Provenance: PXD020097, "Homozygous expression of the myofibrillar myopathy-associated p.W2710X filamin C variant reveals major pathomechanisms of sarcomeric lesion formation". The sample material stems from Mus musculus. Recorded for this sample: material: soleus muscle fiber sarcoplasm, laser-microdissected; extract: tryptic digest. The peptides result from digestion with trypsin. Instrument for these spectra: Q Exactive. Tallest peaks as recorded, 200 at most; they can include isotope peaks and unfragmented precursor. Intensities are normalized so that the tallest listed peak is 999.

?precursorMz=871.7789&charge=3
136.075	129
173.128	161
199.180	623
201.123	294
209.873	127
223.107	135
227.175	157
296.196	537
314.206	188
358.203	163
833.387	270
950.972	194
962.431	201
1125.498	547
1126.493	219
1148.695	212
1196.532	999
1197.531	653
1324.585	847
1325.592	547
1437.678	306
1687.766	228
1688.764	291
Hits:
  LLSIASEVLSYLQAYEEASHYAR (90%)
Modified residues: none | Chemical formula: C118H181N29O38 | Monoisotopic mass: 2612.3122 Da | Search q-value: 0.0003 | Protein match: Histone-lysine N-methyltransferase Smyd1 (Smyd1, P97443) | Location: 353-375 | Organism: Mus musculus | Neutral mass: 2612.315 Da | Residues the ladder does not order: I4-L9, S10-Y11, E17-R23
Peaks accounted for: 833.387 [y7] | 962.431 [y8] | 1125.498 [y9] | 1196.532 [y10] | 1324.585 [y11] | 1437.678 [y12] | 1687.766 [y14] | 227.175 [b2] | 314.206 [b3] | 296.196 [b3-H2O] | 199.180 [a2] | 173.128 [internal-LS-CO] | 201.123 [internal-LS] | 136.075 [Imm-Y] | 1126.493 [y9 isotope] | 1197.531 [y10 isotope] | 1325.592 [y11 isotope] | 1688.764 [y14 isotope]